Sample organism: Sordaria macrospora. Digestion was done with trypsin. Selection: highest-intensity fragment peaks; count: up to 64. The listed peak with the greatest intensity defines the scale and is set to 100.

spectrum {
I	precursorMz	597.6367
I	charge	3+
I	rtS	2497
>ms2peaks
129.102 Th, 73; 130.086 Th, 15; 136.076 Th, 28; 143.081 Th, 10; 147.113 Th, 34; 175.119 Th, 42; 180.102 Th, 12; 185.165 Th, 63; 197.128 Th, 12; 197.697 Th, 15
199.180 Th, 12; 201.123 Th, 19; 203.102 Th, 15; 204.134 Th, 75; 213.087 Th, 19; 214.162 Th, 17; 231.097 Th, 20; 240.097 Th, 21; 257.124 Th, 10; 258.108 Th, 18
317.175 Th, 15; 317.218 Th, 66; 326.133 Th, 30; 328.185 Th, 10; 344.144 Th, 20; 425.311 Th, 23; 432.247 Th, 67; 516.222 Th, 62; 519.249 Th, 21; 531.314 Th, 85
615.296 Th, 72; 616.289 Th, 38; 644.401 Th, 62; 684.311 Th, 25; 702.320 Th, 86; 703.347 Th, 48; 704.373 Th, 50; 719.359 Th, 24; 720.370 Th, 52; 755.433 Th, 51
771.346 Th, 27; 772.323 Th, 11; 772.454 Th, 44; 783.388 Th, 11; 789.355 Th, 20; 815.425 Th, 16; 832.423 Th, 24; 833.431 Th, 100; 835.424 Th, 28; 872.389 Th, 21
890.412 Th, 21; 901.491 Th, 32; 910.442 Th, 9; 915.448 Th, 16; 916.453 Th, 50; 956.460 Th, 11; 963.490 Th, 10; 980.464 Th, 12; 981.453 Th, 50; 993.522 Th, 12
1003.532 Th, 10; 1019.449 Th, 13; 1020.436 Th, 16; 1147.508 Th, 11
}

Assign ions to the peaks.
y1-18 at 129.102; y1-17 at 130.086; y1 at 147.113; int TE-28 at 203.102; y2 at 204.134; int PD at 213.087; int TE at 231.097; int EQ-18 at 240.097; int EQ at 258.108; y3 at 317.218; int LVD at 328.185; y4 at 432.247; b4 at 516.222; y5 at 531.314; b5 at 615.296; y6 at 644.401; b6-18 at 684.311; b6 at 702.320; y7-17 at 755.433; b7-18 at 771.346; b7-17 at 772.323; y7 at 772.454; b7 at 789.355; b8-18 at 872.389; b8 at 890.412; y8 at 901.491; b9 at 1019.449; b10 at 1147.508

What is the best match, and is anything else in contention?
M(+15.99)RPDVSSTEQLVDIGK - near certain, 99%

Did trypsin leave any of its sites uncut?
Zero missed sites.

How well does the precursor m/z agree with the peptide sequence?
The expected m/z is 597.6366, making the error +0.1 ppm.